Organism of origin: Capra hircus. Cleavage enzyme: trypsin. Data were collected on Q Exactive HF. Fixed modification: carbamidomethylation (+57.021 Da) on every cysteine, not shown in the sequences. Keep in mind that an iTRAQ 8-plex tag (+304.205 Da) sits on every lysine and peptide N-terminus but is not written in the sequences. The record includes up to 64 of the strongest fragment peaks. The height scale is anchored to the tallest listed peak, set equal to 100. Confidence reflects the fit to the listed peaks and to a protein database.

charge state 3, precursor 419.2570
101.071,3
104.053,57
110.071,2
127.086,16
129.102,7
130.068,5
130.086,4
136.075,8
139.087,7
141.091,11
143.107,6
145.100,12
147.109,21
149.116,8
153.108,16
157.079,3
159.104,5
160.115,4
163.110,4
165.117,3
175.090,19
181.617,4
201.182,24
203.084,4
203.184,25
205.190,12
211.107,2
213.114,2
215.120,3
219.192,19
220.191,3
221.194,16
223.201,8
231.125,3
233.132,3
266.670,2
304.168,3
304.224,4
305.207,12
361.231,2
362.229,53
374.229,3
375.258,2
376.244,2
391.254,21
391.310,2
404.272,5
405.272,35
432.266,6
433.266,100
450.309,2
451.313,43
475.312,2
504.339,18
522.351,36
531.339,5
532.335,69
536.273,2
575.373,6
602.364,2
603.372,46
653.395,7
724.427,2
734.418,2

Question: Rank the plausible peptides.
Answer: {"GAVAMAK": "99%"}

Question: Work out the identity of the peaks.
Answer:
104.053 → imm M
175.090 → int(AM-CO)
203.084 → int(AM)
305.207 → cleaved tag
362.229 → b1
405.272 → a2
433.266 → b2
451.313 → y1
504.339 → a3
522.351 → y2
532.335 → b3
575.373 → a4
603.372 → b4
653.395 → y3
724.427 → y4
734.418 → b5

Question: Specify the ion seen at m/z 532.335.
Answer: The signal at m/z 532.335 corresponds to b3, namely the first 3 residues (GAV), charge 1+.

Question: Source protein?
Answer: Transformation/transcription domain associated protein (TRRAP, A0A452G283), residues 1202 to 1208 (not unique: other genes encoding it, 3).